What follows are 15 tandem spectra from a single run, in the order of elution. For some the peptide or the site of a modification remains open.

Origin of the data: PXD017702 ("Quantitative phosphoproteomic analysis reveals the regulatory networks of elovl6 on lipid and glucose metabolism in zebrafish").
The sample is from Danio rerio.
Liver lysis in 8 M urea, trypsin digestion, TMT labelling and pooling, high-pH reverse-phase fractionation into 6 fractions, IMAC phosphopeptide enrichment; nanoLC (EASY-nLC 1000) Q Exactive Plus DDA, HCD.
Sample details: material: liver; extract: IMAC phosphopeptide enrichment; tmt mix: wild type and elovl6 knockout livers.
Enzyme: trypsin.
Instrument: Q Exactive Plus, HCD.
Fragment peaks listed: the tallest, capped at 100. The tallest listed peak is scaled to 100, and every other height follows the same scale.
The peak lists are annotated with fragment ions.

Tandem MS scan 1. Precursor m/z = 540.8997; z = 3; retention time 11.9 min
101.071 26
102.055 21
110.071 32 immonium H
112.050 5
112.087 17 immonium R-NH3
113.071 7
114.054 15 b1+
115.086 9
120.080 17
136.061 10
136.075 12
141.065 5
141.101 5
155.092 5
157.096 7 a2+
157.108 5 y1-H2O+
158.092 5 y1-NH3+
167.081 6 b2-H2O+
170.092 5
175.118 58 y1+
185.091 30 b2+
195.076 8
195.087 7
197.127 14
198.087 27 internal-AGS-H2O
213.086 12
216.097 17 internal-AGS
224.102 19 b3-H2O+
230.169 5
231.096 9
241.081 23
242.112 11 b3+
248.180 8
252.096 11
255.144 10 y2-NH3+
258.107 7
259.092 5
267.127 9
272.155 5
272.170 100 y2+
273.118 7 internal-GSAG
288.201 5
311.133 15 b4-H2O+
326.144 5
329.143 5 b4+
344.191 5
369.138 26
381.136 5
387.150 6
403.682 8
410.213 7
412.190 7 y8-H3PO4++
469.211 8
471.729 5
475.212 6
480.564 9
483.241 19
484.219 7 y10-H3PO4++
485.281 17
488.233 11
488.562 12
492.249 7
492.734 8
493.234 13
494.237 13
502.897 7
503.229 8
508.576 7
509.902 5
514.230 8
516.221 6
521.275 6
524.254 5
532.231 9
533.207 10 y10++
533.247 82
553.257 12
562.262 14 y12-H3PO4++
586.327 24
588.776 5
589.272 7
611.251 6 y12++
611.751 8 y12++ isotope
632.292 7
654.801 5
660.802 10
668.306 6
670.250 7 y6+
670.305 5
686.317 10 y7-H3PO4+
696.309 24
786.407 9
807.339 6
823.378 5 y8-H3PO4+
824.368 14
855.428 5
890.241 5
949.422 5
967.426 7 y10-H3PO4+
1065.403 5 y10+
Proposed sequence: (ac)-AAGSAGVSGHNSGSS(ph)PR (prob. 70%); or (ac)-AAGSAGVSGHNSGS(ph)SPR (prob. 15%); or (ac)-AAGSAGVSGHNS(ph)GSSPR (prob. 15%)

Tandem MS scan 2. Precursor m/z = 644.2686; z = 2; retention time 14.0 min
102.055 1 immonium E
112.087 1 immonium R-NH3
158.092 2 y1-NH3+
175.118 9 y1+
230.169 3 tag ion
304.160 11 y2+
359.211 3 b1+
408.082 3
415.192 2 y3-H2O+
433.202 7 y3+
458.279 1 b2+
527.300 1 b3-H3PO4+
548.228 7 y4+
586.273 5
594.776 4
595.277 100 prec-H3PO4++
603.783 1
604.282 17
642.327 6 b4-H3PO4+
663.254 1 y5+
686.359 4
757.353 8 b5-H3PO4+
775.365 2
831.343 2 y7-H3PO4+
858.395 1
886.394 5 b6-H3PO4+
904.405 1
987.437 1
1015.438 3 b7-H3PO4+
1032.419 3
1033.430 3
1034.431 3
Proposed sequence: (tmt)-EVS(ph)DDEER (prob. 99%)
Elemental formula: C45[13C]4H80N12[15N]O25P; Order not shown by the fragments: none

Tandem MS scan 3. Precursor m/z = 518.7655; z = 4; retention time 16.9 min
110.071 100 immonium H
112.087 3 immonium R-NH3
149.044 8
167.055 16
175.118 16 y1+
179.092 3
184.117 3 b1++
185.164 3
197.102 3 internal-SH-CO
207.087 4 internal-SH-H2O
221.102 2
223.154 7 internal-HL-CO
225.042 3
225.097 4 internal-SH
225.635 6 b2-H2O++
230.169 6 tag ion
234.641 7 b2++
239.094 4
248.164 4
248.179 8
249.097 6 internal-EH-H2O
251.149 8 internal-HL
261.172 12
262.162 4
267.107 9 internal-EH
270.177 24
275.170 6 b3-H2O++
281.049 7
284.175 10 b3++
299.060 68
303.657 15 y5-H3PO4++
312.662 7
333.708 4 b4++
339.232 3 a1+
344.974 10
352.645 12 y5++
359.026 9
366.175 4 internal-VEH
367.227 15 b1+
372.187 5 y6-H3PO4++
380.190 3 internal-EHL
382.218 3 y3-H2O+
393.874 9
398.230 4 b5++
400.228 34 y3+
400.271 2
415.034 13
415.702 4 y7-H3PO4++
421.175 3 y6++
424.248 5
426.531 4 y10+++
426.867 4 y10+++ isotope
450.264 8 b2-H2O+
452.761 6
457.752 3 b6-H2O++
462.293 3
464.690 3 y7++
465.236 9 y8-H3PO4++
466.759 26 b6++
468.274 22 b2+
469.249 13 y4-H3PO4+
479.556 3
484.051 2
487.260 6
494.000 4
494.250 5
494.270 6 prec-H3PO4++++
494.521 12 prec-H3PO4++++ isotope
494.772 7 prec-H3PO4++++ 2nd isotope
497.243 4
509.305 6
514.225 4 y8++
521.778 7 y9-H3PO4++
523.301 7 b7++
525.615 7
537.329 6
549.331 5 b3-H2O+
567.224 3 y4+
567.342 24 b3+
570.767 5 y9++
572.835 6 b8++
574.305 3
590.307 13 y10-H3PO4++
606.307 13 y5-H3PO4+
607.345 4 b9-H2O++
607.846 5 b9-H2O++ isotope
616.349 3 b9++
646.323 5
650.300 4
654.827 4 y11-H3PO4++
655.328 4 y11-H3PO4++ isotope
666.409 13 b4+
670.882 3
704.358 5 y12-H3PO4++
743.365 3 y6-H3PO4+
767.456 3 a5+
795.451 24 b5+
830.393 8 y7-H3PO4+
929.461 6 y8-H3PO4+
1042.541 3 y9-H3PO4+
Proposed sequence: (tmt)-HTVVEHLVSHHS(ph)PQR (prob. 99%)
Elemental formula: C84[13C]4H140N28[15N]O27P; Order not shown by the fragments: P13-Q14

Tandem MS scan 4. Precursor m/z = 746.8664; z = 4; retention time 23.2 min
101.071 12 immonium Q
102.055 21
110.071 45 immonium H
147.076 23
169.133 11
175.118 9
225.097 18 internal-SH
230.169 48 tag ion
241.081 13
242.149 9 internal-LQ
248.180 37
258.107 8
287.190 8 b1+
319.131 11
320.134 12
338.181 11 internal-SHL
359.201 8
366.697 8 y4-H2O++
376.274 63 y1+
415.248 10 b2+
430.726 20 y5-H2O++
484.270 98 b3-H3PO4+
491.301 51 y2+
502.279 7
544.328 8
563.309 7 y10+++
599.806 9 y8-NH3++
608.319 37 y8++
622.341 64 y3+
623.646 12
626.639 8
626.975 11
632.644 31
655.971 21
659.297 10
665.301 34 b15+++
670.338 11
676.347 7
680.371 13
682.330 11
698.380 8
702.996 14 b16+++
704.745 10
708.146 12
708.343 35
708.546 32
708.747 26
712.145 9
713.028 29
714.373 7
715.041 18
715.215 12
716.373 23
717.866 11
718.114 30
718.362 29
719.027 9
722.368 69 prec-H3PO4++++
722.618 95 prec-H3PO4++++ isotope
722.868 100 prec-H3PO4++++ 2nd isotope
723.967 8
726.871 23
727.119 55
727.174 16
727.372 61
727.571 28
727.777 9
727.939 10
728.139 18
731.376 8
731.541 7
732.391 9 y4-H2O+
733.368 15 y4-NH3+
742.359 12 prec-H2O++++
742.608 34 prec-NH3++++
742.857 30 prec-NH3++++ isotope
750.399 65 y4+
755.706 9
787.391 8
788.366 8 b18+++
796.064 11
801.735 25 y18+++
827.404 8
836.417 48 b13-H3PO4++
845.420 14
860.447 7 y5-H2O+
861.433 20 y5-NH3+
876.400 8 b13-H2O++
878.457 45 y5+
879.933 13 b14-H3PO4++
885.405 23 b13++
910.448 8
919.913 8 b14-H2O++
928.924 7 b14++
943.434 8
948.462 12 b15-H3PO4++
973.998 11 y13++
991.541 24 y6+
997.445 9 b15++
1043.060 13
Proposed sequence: (tmt)-GQS(ph)PSGSQGSDK(tmt)DSHLQQMDK(tmt) (prob. 65%); or (tmt)-GQSPS(ph)GSQGSDK(tmt)DSHLQQMDK(tmt) (prob. 25%); or (tmt)-GQSPSGS(ph)QGSDK(tmt)DSHLQQMDK(tmt) (prob. 5%)

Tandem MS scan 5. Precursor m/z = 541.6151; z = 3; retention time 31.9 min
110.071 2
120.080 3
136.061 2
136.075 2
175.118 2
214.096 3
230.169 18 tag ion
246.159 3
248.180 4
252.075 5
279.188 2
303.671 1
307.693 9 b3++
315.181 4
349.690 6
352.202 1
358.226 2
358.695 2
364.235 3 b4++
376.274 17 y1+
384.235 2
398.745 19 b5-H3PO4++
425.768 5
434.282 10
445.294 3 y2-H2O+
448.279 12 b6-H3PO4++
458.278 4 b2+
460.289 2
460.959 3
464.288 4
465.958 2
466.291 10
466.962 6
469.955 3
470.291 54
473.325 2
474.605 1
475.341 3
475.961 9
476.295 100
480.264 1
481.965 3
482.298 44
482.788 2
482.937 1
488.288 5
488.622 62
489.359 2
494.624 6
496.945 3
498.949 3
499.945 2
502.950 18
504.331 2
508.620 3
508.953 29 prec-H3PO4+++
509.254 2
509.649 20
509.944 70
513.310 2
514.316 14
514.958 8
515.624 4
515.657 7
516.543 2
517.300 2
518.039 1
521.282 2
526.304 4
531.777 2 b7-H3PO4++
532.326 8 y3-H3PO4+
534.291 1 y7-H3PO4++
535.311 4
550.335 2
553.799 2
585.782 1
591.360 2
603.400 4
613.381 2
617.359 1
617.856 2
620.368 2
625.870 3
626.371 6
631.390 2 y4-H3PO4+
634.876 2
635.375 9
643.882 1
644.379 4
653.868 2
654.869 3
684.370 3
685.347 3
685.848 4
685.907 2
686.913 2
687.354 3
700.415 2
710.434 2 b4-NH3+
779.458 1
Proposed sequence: (tmt)-IDRLS(ph)VS(ph)SK(tmt) (prob. 50%); or (tmt)-IDRLS(ph)VSS(ph)K(tmt) (prob. 40%)

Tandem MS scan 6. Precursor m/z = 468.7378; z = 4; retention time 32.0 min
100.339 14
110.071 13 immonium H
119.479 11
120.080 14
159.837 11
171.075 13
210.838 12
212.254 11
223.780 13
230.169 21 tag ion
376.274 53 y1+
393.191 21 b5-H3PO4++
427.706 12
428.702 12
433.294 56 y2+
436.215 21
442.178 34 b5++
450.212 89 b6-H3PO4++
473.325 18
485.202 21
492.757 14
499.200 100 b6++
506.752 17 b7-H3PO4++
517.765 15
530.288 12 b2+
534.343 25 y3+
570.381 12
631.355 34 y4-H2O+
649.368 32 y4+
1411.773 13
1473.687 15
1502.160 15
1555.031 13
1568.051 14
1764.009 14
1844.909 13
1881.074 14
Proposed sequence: (tmt)-YHS(ph)ADNILDTGK(tmt) (prob. 99%)
Elemental formula: C73[13C]8H129N18[15N]2O28P; Order not shown by the fragments: Y1-H2, S3-D5

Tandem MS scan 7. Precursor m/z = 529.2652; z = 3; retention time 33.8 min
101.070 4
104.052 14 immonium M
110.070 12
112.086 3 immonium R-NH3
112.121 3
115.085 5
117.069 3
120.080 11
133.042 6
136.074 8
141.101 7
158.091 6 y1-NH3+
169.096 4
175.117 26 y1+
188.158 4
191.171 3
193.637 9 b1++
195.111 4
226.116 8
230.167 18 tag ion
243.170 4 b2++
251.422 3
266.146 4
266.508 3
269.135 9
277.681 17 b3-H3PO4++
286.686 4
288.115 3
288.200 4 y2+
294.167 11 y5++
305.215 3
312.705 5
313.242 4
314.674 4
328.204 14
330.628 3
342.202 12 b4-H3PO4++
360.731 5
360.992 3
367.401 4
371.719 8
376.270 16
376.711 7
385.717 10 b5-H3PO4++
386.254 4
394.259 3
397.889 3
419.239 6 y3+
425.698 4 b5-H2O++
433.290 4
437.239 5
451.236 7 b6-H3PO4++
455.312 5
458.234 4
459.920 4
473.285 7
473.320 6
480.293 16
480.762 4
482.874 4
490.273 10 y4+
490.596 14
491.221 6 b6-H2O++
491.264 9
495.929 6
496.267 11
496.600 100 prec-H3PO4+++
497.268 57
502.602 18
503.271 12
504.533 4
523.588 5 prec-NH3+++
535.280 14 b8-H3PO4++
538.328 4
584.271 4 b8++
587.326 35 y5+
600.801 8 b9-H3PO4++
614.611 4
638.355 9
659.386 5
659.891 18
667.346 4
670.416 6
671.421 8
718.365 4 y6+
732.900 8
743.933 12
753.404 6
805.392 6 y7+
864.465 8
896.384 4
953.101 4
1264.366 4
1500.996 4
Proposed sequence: (tmt)-RVS(ph)ESMPAMLR (prob. 99%)
Elemental formula: C60[13C]4H114N18[15N]O21PS2; Order not shown by the fragments: S3-E4

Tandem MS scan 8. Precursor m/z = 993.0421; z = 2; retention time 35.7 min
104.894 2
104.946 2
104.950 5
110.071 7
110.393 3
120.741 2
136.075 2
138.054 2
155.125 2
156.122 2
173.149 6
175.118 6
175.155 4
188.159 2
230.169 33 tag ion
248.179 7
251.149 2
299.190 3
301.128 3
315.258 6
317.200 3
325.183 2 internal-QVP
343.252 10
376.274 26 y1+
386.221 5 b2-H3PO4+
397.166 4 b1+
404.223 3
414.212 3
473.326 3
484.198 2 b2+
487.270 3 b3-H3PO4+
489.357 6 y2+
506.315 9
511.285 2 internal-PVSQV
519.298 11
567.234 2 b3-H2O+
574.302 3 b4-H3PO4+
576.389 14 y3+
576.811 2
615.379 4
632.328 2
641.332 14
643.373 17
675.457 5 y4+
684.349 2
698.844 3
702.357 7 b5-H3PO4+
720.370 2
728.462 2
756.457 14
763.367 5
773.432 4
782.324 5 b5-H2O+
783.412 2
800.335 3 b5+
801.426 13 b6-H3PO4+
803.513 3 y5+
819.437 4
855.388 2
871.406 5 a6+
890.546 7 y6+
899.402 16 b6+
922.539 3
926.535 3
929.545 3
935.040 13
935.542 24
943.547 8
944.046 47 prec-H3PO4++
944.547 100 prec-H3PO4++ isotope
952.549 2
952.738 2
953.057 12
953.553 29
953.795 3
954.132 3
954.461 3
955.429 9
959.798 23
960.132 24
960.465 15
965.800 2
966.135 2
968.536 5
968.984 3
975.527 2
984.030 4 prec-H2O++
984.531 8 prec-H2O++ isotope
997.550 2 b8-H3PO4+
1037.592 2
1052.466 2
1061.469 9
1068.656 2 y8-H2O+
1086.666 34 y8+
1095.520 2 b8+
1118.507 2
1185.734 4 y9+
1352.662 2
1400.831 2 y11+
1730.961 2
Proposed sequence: (tmt)-S(ph)STSQVPVSQVSIK(tmt) (prob. 75%); or (tmt)-SS(ph)TSQVPVSQVSIK(tmt) (prob. 20%)

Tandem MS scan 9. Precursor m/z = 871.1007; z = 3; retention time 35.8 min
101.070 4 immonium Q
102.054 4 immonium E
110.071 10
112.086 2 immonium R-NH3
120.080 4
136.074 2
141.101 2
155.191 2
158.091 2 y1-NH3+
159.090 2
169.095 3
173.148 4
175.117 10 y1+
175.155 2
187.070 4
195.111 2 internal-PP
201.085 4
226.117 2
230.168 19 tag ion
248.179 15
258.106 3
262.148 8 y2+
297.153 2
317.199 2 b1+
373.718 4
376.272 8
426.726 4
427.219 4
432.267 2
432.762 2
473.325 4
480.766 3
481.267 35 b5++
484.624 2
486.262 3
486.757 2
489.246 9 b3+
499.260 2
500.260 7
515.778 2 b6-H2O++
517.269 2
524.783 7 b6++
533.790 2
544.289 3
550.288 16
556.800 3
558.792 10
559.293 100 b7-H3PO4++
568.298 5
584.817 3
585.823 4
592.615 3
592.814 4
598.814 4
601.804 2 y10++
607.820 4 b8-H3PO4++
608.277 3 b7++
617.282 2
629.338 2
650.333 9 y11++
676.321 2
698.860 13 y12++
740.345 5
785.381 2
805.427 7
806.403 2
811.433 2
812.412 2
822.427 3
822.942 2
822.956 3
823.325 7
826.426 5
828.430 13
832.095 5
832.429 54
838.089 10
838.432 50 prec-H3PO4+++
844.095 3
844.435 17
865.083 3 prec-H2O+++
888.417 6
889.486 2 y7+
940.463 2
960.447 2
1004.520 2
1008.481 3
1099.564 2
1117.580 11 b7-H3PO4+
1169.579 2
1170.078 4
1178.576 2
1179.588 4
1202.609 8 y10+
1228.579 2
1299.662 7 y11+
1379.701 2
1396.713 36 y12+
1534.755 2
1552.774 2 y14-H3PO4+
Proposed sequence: (tmt)-SGDK(tmt)DSS(ph)PPPSEC(cam)LQLLSR (prob. 85%); or (tmt)-SGDK(tmt)DS(ph)SPPPSEC(cam)LQLLSR (prob. 10%)
Elemental formula: C101[13C]8H182N27[15N]2O40PS; Order not shown by the fragments: G2-D3, K4-D5, P10-E12, C13-L17

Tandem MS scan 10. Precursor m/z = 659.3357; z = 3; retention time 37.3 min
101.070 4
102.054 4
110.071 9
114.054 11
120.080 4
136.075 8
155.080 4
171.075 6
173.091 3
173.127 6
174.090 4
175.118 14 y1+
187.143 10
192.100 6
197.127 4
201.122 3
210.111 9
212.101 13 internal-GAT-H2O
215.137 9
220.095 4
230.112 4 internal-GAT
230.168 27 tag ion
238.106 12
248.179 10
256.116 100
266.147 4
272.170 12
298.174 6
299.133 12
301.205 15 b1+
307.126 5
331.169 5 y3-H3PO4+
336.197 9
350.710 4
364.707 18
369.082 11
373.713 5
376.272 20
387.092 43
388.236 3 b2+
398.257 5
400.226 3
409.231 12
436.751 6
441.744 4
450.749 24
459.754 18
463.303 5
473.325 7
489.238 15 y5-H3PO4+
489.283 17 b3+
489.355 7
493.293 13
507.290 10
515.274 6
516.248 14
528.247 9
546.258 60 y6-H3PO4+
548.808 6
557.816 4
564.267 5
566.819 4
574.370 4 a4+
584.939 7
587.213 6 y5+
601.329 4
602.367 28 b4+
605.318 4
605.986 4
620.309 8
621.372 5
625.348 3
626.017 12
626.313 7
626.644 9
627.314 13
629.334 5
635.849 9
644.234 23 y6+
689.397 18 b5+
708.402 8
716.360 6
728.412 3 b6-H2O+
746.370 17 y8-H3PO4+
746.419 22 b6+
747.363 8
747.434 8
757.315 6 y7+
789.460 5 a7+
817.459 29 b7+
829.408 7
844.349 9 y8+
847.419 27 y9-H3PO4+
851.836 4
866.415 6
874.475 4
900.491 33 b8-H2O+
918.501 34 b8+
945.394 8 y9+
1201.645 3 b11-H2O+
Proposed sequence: (tmt)-ASTISGATLTSLGGTSS(ph)R (prob. 55%); or (tmt)-ASTISGATLTSLGGTS(ph)SR (prob. 40%)

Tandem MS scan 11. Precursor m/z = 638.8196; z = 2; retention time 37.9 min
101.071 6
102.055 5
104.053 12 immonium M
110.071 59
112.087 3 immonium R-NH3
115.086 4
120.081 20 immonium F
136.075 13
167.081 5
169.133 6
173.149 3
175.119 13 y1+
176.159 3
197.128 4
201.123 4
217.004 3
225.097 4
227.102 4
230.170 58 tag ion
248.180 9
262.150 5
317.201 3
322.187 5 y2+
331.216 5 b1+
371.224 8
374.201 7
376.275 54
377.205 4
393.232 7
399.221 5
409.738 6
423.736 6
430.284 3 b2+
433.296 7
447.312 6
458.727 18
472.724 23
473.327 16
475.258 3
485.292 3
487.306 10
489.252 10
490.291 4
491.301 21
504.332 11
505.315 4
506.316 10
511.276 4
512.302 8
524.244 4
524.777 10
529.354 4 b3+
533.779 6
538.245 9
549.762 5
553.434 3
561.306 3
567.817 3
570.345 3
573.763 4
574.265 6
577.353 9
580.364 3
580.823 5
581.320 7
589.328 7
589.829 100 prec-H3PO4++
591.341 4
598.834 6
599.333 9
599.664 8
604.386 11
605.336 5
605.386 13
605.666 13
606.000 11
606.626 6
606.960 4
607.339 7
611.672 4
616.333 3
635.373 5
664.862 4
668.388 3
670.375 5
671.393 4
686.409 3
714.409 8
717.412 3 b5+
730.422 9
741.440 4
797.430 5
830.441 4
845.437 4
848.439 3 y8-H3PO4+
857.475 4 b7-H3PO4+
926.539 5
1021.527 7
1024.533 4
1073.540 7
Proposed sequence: (tmt)-TVVMGAS(ph)FR (prob. 98%)
Elemental formula: C50[13C]4H91N13[15N]O17PS; Order not shown by the fragments: M4-G5, A6-S7

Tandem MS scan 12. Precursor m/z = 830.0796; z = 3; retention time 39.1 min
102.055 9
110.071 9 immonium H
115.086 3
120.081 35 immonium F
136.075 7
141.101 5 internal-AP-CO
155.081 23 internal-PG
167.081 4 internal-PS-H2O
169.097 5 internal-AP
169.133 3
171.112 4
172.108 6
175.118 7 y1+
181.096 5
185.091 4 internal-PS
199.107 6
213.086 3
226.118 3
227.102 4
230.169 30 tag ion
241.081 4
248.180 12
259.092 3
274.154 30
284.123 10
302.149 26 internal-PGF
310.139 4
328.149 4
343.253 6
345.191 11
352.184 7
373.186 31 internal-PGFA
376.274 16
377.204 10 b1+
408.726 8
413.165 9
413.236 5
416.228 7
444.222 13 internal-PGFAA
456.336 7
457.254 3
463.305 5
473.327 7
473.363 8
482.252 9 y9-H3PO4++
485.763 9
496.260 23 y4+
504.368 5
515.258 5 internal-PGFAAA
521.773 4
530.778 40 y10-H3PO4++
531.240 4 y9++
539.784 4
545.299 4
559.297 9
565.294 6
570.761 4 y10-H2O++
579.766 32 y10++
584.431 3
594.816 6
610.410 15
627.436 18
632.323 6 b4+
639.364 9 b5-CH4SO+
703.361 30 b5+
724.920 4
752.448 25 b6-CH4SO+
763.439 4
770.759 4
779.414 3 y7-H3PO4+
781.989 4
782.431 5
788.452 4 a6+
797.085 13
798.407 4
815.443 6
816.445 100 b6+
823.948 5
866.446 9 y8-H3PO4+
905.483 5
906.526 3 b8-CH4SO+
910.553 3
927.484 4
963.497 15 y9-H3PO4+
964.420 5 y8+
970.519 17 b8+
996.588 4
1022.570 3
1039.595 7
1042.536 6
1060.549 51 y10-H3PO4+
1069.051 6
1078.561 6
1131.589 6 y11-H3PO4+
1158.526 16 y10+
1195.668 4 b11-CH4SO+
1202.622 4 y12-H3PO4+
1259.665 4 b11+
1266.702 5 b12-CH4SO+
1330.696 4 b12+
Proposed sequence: (tmt)-M(ox)PSAALPGFAAAPPSTIS(ph)PHSR (prob. 90%)
Elemental formula: C104[13C]4H172N28[15N]O34PS; Order not shown by the fragments: P2-A4, P7-G8, F9-A11, S15-S18, P19-S21

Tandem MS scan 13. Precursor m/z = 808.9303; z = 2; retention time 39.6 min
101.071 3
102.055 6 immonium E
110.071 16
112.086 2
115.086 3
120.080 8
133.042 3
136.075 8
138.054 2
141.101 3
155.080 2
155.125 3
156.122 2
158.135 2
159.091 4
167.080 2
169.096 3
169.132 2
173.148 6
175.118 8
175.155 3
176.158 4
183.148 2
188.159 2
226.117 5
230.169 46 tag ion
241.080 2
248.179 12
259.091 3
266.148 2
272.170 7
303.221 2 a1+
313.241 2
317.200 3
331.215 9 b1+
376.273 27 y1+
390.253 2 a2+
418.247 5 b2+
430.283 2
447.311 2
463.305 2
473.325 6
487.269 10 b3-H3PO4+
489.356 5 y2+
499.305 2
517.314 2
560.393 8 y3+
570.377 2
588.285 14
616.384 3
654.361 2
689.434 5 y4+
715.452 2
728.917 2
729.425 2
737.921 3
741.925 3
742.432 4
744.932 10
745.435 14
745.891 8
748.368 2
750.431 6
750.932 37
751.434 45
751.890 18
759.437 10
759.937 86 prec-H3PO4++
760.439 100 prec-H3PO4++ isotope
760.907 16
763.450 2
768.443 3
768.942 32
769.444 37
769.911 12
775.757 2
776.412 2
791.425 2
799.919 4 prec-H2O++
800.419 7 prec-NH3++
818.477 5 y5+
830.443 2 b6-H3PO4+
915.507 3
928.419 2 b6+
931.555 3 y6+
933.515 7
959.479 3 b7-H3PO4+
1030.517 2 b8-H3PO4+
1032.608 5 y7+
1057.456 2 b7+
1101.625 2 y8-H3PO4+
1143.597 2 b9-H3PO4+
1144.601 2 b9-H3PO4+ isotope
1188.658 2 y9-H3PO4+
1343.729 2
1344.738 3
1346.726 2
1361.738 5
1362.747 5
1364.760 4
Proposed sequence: (tmt)-TSS(ph)TLEEALK(tmt) (prob. 95%)
Elemental formula: C61[13C]8H120N13[15N]2O26P; Order not shown by the fragments: none

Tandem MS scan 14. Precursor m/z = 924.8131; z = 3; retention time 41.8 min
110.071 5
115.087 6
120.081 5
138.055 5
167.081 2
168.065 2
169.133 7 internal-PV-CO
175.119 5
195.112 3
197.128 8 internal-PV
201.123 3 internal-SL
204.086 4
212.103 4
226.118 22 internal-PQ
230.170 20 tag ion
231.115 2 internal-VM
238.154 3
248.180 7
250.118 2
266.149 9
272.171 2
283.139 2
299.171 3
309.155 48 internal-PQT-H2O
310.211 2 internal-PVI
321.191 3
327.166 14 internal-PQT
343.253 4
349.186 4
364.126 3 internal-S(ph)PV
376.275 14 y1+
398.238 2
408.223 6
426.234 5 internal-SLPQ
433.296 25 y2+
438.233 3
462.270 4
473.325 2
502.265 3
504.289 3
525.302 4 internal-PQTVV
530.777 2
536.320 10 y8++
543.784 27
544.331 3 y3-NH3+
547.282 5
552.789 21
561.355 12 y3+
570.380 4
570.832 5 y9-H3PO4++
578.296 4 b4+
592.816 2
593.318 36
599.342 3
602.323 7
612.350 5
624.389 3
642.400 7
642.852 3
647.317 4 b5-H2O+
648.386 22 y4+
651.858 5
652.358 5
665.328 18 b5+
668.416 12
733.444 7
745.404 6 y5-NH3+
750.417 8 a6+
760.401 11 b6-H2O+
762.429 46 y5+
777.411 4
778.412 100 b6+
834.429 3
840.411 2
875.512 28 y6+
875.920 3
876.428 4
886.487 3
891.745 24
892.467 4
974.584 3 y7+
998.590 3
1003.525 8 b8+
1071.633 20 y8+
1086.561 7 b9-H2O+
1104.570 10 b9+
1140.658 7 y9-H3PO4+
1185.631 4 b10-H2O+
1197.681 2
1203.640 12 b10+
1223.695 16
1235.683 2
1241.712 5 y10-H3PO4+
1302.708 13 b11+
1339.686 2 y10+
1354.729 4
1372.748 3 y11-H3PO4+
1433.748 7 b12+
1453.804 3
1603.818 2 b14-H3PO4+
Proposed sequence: (tmt)-SSSSSLPQTVVMTS(ph)PVINSQGK(tmt) (prob. 99%)
Elemental formula: C109[13C]8H201N28[15N]2O42PS; Order not shown by the fragments: S1-S4, P7-Q8, T13-S14

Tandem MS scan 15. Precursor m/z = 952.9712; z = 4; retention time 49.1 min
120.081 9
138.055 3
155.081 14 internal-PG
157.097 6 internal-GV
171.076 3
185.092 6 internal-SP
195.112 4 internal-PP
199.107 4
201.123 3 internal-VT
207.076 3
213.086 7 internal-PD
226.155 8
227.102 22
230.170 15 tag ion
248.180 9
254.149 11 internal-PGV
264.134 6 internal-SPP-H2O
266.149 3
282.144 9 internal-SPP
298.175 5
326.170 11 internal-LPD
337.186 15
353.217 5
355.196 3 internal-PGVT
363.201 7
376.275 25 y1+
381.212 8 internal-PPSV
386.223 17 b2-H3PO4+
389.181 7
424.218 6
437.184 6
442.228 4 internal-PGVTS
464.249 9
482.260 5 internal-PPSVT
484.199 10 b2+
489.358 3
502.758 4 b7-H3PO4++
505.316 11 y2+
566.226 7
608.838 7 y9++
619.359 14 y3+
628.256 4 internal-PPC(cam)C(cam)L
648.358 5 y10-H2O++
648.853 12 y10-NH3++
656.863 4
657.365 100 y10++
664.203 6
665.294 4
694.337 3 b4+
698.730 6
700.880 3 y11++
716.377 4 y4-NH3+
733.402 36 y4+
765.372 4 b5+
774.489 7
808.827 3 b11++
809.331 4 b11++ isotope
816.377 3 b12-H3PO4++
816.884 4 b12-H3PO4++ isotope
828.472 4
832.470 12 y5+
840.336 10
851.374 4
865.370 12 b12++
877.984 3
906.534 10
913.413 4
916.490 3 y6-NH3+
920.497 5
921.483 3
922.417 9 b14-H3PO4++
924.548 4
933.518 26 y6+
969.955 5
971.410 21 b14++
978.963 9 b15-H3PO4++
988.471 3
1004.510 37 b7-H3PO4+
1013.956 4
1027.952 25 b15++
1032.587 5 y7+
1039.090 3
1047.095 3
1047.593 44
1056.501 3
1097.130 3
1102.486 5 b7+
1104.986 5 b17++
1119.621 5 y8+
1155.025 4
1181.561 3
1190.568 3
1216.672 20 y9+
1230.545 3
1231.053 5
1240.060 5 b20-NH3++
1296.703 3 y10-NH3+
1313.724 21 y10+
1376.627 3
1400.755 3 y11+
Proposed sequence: (tmt)-SS(ph)PLART(ph)PPC(cam)C(cam)LPDIPGVTSPPSVTVNNEK(tmt) (prob. 80%); or (tmt)-S(ph)SPLART(ph)PPC(cam)C(cam)LPDIPGVTSPPSVTVNNEK(tmt) (prob. 20%)